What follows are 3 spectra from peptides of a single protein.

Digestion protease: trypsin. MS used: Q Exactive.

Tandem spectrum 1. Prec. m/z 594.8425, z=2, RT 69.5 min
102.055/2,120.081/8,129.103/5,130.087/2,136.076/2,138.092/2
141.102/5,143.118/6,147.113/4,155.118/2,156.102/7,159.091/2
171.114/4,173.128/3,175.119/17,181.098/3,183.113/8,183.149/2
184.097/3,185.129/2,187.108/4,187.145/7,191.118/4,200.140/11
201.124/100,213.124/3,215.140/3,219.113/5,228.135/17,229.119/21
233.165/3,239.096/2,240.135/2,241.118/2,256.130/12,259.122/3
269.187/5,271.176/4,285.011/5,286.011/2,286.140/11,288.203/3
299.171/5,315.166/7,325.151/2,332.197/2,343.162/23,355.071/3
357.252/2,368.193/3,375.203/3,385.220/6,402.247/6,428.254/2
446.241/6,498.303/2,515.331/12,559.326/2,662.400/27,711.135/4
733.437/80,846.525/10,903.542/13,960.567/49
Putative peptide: DLGGIAFINLR
Match probability: 99%
Peak labels:
mz,ion
175.119,y1
288.203,y2
402.247,y3
515.331,y4
662.400,y5
733.437,y6
846.525,y7
903.542,y8
960.567,y9
229.119,b2
286.140,b3
343.162,b4
271.176,y2-NH3
385.220,y3-NH3
498.303,y4-NH3
325.151,b4-H2O
201.124,a2
315.166,a4
143.118,internal LG-CO
171.114,internal LG
185.129,internal IA
191.118,internal AF-CO
200.140,internal IN-CO
219.113,internal AF
228.135,internal IN
299.171,internal GGIA
332.197,internal IAF
375.203,internal FIN
446.241,internal AFIN
120.081,immonium F

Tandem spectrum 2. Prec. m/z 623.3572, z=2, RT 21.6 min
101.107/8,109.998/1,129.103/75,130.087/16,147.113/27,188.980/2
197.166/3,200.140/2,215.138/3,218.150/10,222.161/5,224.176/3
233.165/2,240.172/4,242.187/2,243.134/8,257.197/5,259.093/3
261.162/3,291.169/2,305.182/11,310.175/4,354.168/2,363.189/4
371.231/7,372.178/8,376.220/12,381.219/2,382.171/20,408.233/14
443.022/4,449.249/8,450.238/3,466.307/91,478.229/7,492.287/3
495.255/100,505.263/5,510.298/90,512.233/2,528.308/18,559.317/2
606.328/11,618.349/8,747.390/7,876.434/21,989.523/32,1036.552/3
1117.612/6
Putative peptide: KKIEELEASAK
Match probability: 99%
Peak labels:
mz,ion
147.113,y1
218.150,y2
305.182,y3
376.220,y4
505.263,y5
618.349,y6
747.390,y7
876.434,y8
989.523,y9
1117.612,y10
559.317,y10^2
257.197,b2
371.231,b6^2
129.103,y1-H2O
130.087,y1-NH3
200.140,y2-H2O
240.172,b2-NH3
101.107,a1
215.138,internal IE-CO
242.187,internal KI
243.134,internal IE
259.093,internal EE
354.168,internal IEE-H2O
372.178,internal IEE

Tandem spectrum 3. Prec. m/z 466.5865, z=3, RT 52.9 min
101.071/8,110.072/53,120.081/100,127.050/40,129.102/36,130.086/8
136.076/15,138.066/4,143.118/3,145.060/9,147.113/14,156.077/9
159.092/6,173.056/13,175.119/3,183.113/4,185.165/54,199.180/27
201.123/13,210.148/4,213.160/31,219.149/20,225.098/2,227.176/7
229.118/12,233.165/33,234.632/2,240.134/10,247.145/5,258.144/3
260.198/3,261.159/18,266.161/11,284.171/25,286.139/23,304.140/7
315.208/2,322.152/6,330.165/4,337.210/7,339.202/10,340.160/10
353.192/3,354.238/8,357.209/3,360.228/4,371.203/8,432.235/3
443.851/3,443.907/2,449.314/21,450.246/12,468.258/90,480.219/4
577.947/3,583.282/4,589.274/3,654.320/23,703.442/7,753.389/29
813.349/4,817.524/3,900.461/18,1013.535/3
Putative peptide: GDLVLFVADPSHK
Match probability: 99%
Peak labels:
mz,ion
147.113,y1
284.171,y2
371.203,y3
468.258,y4
234.632,y4^2
583.282,y5
654.320,y6
753.389,y7
900.461,y8
1013.535,y9
173.056,b2
286.139,b3
129.102,y1-H2O
130.086,y1-NH3
266.161,y2-H2O
353.192,y3-H2O
450.246,y4-H2O
145.060,a2
258.144,a3
185.165,internal LV-CO
201.123,internal DL-CO
213.160,internal LV
219.149,internal FV-CO
225.098,internal SH
229.118,internal DL
233.165,internal LF-CO
247.145,internal FV
261.159,internal LF
304.140,internal PSH-H2O
322.152,internal PSH
360.228,internal VLF
110.072,immonium H
120.081,immonium F

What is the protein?
Aspartate--tRNA ligase (aspS, A0A0B7GXJ0, Treponema phagedenis).

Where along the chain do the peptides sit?
DLGGIAFINLR (33-43), KKIEELEASAK (340-350), GDLVLFVADPSHK (391-403).

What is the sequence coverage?
That is 35 of 590 residues, so 6%.